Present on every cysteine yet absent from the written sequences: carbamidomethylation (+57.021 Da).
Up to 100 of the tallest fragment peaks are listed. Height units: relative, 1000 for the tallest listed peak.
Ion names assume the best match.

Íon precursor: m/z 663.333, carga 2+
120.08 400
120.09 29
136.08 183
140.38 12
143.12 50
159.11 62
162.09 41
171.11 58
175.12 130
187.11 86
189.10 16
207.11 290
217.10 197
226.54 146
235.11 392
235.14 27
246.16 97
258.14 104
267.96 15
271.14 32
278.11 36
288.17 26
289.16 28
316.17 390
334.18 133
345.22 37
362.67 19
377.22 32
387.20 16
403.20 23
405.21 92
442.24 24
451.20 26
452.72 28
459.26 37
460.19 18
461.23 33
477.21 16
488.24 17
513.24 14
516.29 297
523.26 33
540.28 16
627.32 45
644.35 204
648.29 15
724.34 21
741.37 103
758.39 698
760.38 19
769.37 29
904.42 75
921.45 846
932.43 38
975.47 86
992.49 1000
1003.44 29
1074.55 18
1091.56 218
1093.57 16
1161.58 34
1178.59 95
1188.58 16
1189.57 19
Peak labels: 175.12 y1 +R, 246.16 y2 +A, 345.22 y3 +V, 459.26 y4 +N, 516.29 y5 +G, 644.35 y6 +Q, 758.39 y7 +N, 921.45 y8 +Y, 461.23 y8++, 992.49 y9 +A, 1091.56 y10 +V, 1178.59 y11 +S, 235.11 b2 +FS, 334.18 b3 +V, 405.21 b4 +A, 442.24 y4-NH3, 627.32 y6-NH3, 741.37 y7-NH3, 904.42 y8-NH3, 452.72 y8-NH3++, 975.47 y9-NH3, 488.24 y9-NH3++, 217.10 b2-H2O, 316.17 b3-H2O, 207.11 a2, 377.22 a4, 143.12 int VA-CO, 159.11 int SV-CO, 171.11 int VA, 187.11 int SV, 258.14 int SVA, 278.11 int YN, 477.21 int AYNQ, 120.08 imm(F), 136.08 imm(Y)
Call: FSVAYNQGNVAR
How sure: secure, 99%
Modifications: none
Matched intensity: 89%
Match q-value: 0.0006

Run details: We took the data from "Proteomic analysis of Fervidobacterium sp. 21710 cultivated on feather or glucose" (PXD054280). The study asks which enzymes the thermophilic anaerobic bacterium Fervidobacterium sp. 21710 uses to degrade chicken feather keratin. Cells were grown with feather or glucose as sole carbon source, and both the cellular proteome and the exoproteome were analysed by label-free shotgun proteomics and compared between feather and glucose cultures. The sample: organism: Fervidobacterium sp; strain: DSM 21710; genome: CP126500. The digestion used trypsin. The experiment used Orbitrap Exploris 480 as its mass spectrometer.